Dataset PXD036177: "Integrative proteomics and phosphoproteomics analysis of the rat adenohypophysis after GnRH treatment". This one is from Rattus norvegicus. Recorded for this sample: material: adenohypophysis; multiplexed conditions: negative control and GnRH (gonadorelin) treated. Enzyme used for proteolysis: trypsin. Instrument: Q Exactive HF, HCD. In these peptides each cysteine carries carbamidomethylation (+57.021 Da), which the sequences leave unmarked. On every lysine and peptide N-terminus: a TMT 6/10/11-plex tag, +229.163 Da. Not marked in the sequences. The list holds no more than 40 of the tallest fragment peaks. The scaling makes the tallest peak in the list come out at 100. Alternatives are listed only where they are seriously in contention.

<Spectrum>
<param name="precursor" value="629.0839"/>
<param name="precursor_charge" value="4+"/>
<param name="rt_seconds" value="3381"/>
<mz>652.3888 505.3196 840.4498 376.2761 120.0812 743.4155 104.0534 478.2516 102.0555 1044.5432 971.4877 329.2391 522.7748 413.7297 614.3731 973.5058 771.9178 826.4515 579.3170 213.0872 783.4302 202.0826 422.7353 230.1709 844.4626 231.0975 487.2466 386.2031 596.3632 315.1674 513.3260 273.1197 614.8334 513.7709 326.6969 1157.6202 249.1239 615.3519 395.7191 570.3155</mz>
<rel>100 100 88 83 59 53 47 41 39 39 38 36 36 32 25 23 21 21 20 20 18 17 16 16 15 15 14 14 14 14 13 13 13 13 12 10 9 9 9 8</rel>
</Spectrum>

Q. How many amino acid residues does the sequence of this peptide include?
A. Residue count: 19.

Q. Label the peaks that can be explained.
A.
| m/z | ion |
|---|---|
| 376.2761 | y_1 +K |
| 505.3196 | y_2 +E |
| 652.3888 | y_3 +F |
| 326.6969 | y_3++ |
| 783.4302 | y_4 +M |
| 840.4498 | y_5 +G |
| 971.4877 | y_6 +M |
| 329.2391 | b_1 +V |
| 513.3260 | b_3 +PS |
| 614.3731 | b_4 +T |
| 743.4155 | b_5 +E |
| 844.4626 | b_6 +T |
| 973.5058 | b_7 +E |
| 1044.5432 | b_8 +A |
| 1157.6202 | b_9 +L |
| 596.3632 | b_4-H2O |
| 826.4515 | b_6-H2O |
| 202.0826 | internal SN |
| 213.0872 | internal TE-H2O |
| 231.0975 | internal TE |
| 273.1197 | internal ASN |
| 315.1674 | internal SNL |
| 386.2031 | internal LASN |
| 102.0555 | imm E |
| 104.0534 | imm M |
| 120.0812 | imm F |
| 230.1709 | tag ion |

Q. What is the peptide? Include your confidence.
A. VPSTETEALASNLMGMFEK [very high]